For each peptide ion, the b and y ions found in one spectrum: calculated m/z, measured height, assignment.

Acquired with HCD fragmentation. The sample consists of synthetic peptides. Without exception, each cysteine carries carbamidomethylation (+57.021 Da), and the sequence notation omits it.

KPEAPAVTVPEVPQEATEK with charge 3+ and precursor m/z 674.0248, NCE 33
147.113 7 y1
226.155 2 b2
276.155 1 y2
355.198 1 b3
377.203 5 y3
397.724 7 b8(2+)
401.701 13 y7(2+)
447.258 1 b9(2+)
448.240 7 y4
451.235 3 y8(2+)
523.287 1 b5
564.283 29 y10(2+)
577.283 8 y5
594.325 28 b6
693.393 24 b7
705.341 6 y6
794.441 39 b8
797.920 1 y15(2+)
802.394 100 y7
893.509 36 b9
901.463 22 y8
1030.505 9 y9
1119.604 7 b11
1127.558 61 y10
1218.673 1 b12

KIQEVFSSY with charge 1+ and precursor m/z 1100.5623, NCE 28
356.145 3 y3
370.245 18 b3
499.287 29 b4
503.214 4 y4
598.356 100 b5
745.424 77 b6
832.456 50 b7
859.383 12 y7
919.488 51 b8

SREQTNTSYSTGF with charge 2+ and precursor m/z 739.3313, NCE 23
166.086 27 y1
223.108 58 y2
244.140 4 b2
324.155 44 y3
373.183 2 b3
409.194 1 b7(2+)
411.187 33 y4
452.710 4 b8(2+)
501.242 12 b4
534.241 9 b9(2+)
574.251 12 y5
577.757 9 b10(2+)
602.289 10 b5
628.281 6 b11(2+)
656.792 9 b12(2+)
661.283 7 y6
716.332 20 b6
762.330 6 y7
817.380 25 b7
876.373 3 y8
904.412 40 b8
977.421 2 y9
1067.475 100 b9
1105.480 1 y10
1154.507 54 b10
1255.555 25 b11
1312.576 11 b12

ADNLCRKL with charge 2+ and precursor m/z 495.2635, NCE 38
132.102 8 y1
187.071 28 b2
260.197 11 y2
288.668 3 y4(2+)
301.114 20 b3
345.210 11 y5(2+)
402.231 13 y6(2+)
414.198 4 b4
416.298 12 y3
459.745 11 y7(2+)
576.329 100 y4
689.413 42 y5
803.456 45 y6
918.483 12 y7

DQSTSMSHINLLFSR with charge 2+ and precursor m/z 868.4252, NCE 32
175.119 22 y1
244.093 92 b2
262.151 28 y2
331.125 25 b3
409.219 50 y3
432.173 3 b4
500.290 19 y8(2+)
519.205 4 b5
522.303 43 y4
543.806 16 y9(2+)
609.327 14 y10(2+)
635.388 22 y5
650.245 3 b6
652.843 24 y11(2+)
703.366 21 y12(2+)
737.277 6 b7
746.882 50 y13(2+)
749.430 98 y6
810.912 14 y14(2+)
862.515 74 y7
874.336 18 b8
987.420 15 b9
999.573 71 y8
1086.605 100 y9
1101.463 11 b10
1214.547 9 b11
1217.646 38 y10
1304.678 49 y11
1327.631 10 b12
1405.726 21 y12
1474.699 6 b13
1492.758 28 y13

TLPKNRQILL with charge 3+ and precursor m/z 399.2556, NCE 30
132.102 57 y1
215.139 57 b2
245.186 25 y2
312.192 2 b3
419.748 36 b7(2+)
440.287 3 b4
442.787 12 y7(2+)
476.290 23 b8(2+)
486.329 1 y4
491.314 100 y8(2+)
532.832 2 b9(2+)
547.856 3 y9(2+)
642.430 2 y5
756.473 29 y6
838.489 4 b7
884.568 14 y7
951.573 2 b8

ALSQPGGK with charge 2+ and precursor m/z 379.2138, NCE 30
147.113 14 y1
185.128 18 b2
204.134 10 y2
261.156 10 y3
358.208 100 y4
573.299 45 y6
686.383 4 y7

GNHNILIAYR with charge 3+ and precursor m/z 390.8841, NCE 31
172.072 1 b2
175.119 30 y1
205.113 1 y3(2+)
261.655 1 y4(2+)
268.632 3 b5(2+)
309.131 11 b3
325.174 1 b6(2+)
338.182 17 y2
409.219 72 y3
423.173 41 b4
522.303 100 y4
536.258 37 b5
635.388 7 y5
649.342 9 b6

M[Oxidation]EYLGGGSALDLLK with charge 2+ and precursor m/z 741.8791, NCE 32
147.113 7 y1
260.197 7 y2
277.085 73 b2
373.281 11 y3
440.149 100 b3
488.308 13 y4
522.308 1 y11(2+)
553.233 3 b4
601.392 6 y5
610.254 1 b5
667.276 1 b6
759.461 4 y7
811.329 1 b8
816.483 6 y8
873.504 15 y9
882.366 1 b9
930.525 69 y10
1043.609 30 y11
1110.477 1 b11
1206.673 15 y12
1335.715 2 y13

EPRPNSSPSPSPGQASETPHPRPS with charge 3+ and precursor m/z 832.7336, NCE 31
345.688 15 y6(2+)
456.257 78 y4
504.249 11 y9(2+)
525.254 13 b10(2+)
539.767 11 y10(2+)
680.834 100 y13(2+)
681.331 43 b6
690.368 80 y6
768.363 29 b7
772.876 26 y15(2+)
791.416 46 y7
920.458 34 y8
952.443 75 b19(2+)
952.448 75 b9
1007.490 99 y9
1020.972 13 b20(2+)
1078.528 65 y10
1136.533 88 b11
1206.586 17 y11
1263.608 31 y12
1290.607 12 b13
1360.660 49 y13
1544.745 13 y15

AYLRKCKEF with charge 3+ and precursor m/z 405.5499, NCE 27
166.086 7 y1
235.108 5 b2
396.713 1 b6(2+)
423.224 1 y3
434.229 6 y6(2+)
460.760 4 b7(2+)
490.771 100 y7(2+)
525.282 3 b8(2+)
572.303 72 y8(2+)
632.388 1 b5
711.349 2 y5

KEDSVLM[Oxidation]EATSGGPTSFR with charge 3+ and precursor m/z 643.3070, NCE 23
175.119 2 y1
258.145 1 b2
304.164 28 y5(2+)
322.187 7 y2
332.674 12 y6(2+)
336.682 2 b6(2+)
361.185 6 y7(2+)
373.172 2 b3
404.701 24 y8(2+)
409.219 9 y3
410.199 20 b7(2+)
455.225 25 y9(2+)
460.204 2 b4
474.721 51 b8(2+)
490.743 2 y10(2+)
510.239 43 b9(2+)
555.265 2 y11(2+)
559.272 20 b5
560.763 52 b10(2+)
604.279 6 b11(2+)
607.320 57 y5
628.782 7 y12(2+)
632.790 4 b12(2+)
661.301 11 b13(2+)
664.341 52 y6
672.356 38 b6
685.324 6 y13(2+)
721.363 100 y7
808.395 90 y8
819.392 19 b7
909.442 88 y9
948.434 32 b8
980.480 9 y10
1019.471 30 b9
1109.522 7 y11
1120.519 12 b10
1264.573 4 b12
1321.594 6 b13

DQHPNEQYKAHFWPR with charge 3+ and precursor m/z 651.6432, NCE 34
175.119 45 y1
244.093 21 b2
272.172 47 y2
361.149 3 b6(2+)
371.693 35 y5(2+)
381.152 83 b3
407.211 11 y6(2+)
458.251 41 y3
478.204 2 b4
552.791 6 y8(2+)
592.247 3 b5
605.319 60 y4
616.820 5 y9(2+)
681.341 10 y10(2+)
721.290 7 b6
738.363 19 y11(2+)
742.378 53 y5
786.889 100 y12(2+)
813.415 65 y6
849.349 6 b7
855.418 5 y13(2+)
941.510 22 y7
1012.412 4 b8
1104.574 13 y8
1232.632 5 y9
1361.675 2 y10